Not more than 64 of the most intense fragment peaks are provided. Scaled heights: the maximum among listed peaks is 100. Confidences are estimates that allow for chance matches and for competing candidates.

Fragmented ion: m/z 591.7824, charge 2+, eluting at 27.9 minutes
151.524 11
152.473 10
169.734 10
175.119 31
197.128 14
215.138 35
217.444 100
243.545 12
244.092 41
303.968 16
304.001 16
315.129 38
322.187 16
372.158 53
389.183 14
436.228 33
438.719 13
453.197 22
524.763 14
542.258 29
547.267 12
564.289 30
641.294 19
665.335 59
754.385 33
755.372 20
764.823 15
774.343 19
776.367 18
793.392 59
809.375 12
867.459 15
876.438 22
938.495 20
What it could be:
1. ELM[Oxidation]QTQNFR	very strong
Modified residues: oxidation on M3; Chemical formula: C49H79N15O17S; Calculated mass: 1181.5499 Da; Explained intensity: 41%; Backbone bonds with an ion: 6 of 8; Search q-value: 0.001; Protein match: Glycerol-3-phosphate dehydrogenase [NAD(+)] (gpd1b, Q7T1E0); Species: Danio rerio; Measured neutral mass: 1181.550 Da; Order taken from the database: E1-M3
Peak labels: 793.392 (y6) | 665.335 (y5) | 372.158 (b3-H2O) | 215.138 (a2) | 436.228 (y3) | 175.119 (y1) | 564.289 (y4) | 776.367 (y6-NH3) | 322.187 (y2) | 389.183 (internal LM[Oxidation]Q) | 547.267 (y4-NH3)

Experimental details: The analysed material came from Danio rerio. Sample details: material: photoreceptor outer segments (retina); genotype: bbs1 knockout; time: adult, 5 months; extract: sucrose gradient enriched outer segments. Proteolysis was carried out with trypsin. Fragmentation was carried out by HCD, with Q Exactive HF as the instrument.